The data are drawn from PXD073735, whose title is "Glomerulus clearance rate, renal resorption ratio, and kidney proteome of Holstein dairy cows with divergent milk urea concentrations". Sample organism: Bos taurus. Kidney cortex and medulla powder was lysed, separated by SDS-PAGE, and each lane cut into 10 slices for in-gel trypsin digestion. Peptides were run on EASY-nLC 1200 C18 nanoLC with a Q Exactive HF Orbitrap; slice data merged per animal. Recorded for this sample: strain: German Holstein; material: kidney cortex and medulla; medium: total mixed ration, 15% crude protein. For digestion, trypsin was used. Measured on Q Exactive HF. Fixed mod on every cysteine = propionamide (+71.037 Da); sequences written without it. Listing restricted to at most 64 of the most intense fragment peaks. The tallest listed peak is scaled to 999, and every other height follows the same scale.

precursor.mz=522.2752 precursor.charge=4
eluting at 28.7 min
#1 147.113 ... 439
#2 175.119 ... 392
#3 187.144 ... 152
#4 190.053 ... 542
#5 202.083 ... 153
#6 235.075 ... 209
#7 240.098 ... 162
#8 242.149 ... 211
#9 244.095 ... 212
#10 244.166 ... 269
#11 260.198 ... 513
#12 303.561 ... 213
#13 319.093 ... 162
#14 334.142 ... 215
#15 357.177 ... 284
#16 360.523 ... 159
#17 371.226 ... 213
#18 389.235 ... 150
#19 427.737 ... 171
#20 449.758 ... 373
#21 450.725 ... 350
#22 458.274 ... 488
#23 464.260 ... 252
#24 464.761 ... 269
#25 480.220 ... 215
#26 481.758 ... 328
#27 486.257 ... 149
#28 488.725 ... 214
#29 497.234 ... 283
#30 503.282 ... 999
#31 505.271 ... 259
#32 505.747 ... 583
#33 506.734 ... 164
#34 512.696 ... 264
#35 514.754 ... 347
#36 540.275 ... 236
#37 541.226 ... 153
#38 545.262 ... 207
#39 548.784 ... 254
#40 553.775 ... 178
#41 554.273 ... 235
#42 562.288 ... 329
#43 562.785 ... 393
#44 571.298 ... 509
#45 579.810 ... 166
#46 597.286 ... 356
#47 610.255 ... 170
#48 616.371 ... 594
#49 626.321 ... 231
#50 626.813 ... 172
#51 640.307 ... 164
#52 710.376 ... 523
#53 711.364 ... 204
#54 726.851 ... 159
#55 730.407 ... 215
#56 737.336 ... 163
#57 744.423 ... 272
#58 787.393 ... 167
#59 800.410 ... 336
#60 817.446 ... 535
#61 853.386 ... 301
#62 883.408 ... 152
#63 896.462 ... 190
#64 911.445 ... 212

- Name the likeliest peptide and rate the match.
  QKEKEEQQLQSNINELK [0.99]

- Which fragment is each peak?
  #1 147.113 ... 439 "y1"
#2 175.119 ... 392 "?"
#3 187.144 ... 152 "?"
#4 190.053 ... 542 "?"
#5 202.083 ... 153 "internal-SN"
#6 235.075 ... 209 "?"
#7 240.098 ... 162 "?"
#8 242.149 ... 211 "internal-QL"
#9 244.095 ... 212 "?"
#10 244.166 ... 269 "?"
#11 260.198 ... 513 "y2"
#12 303.561 ... 213 "?"
#13 319.093 ... 162 "?"
#14 334.142 ... 215 "?"
#15 357.177 ... 284 "internal-INE"
#16 360.523 ... 159 "?"
#17 371.226 ... 213 "y3-H2O"
#18 389.235 ... 150 "y3"
#19 427.737 ... 171 "?"
#20 449.758 ... 373 "?"
#21 450.725 ... 350 "b7(2+)"
#22 458.274 ... 488 "?"
#23 464.260 ... 252 "?"
#24 464.761 ... 269 "?"
#25 480.220 ... 215 "?"
#26 481.758 ... 328 "?"
#27 486.257 ... 149 "y4-NH3"
#28 488.725 ... 214 "?"
#29 497.234 ... 283 "?"
#30 503.282 ... 999 "y4"
#31 505.271 ... 259 "?"
#32 505.747 ... 583 "b8-H2O(2+)"
#33 506.734 ... 164 "?"
#34 512.696 ... 264 "?"
#35 514.754 ... 347 "b8(2+)"
#36 540.275 ... 236 "?"
#37 541.226 ... 153 "?"
#38 545.262 ... 207 "?"
#39 548.784 ... 254 "?"
#40 553.775 ... 178 "?"
#41 554.273 ... 235 "?"
#42 562.288 ... 329 "b9-H2O(2+)"
#43 562.785 ... 393 "b9-NH3(2+)"
#44 571.298 ... 509 "b9(2+)"
#45 579.810 ... 166 "?"
#46 597.286 ... 356 "?"
#47 610.255 ... 170 "?"
#48 616.371 ... 594 "y5"
#49 626.321 ... 231 "b5-NH3"
#50 626.813 ... 172 "b10-NH3(2+)"
#51 640.307 ... 164 "?"
#52 710.376 ... 523 "?"
#53 711.364 ... 204 "?"
#54 726.851 ... 159 "b12-H2O(2+)"
#55 730.407 ... 215 "y6"
#56 737.336 ... 163 "?"
#57 744.423 ... 272 "?"
#58 787.393 ... 167 "?"
#59 800.410 ... 336 "y7-NH3"
#60 817.446 ... 535 "y7"
#61 853.386 ... 301 "?"
#62 883.408 ... 152 "b7-NH3"
#63 896.462 ... 190 "?"
#64 911.445 ... 212 "?"

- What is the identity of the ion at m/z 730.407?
  Identity of m/z 730.407: y6 - the last 6 residues (NINELK), charge 1+.

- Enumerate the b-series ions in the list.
  b7, b8 and b9.

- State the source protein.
  Early endosome antigen 1 (EEA1, A0AAA9T7M1), residues 1004 to 1020.